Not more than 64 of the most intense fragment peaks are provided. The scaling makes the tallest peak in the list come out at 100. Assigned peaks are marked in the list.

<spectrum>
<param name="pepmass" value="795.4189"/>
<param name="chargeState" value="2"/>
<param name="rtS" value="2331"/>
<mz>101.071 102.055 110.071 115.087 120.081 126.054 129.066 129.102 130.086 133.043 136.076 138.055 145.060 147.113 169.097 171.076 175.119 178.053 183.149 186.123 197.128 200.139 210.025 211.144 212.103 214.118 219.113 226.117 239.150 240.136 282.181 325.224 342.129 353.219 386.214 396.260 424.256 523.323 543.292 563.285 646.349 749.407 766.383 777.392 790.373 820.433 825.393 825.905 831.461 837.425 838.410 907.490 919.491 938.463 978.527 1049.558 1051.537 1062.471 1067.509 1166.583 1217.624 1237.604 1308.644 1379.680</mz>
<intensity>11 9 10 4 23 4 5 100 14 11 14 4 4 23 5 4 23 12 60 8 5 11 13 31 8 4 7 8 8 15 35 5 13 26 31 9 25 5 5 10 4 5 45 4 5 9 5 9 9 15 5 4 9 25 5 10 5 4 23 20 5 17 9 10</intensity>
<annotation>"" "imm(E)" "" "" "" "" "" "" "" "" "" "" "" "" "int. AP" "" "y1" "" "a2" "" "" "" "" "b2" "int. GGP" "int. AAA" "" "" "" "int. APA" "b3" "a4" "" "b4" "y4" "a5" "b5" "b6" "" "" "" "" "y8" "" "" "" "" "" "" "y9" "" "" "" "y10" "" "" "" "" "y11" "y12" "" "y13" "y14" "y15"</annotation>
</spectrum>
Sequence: PIAAAVETAPAPDGGPR [0.99]
PTMs: none
Formula: C69H112N20O23
Precursor error: +1.5 ppm
Intensity explained: 52%
Cleavages seen: 10 of 16
Protein match: Serine/threonine-protein kinase WNK2 (WNK2, Q9Y3S1)
Residues: 128-144
Species: Homo sapiens
Stretches of unproven order: P1-I2, P10-D13, G14-P16

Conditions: The sample derives from Homo sapiens. Conditions of this sample: material: colon tissue; method: LC-MS/MS, Q Exactive HF. For these spectra the fragmentation method was HCD.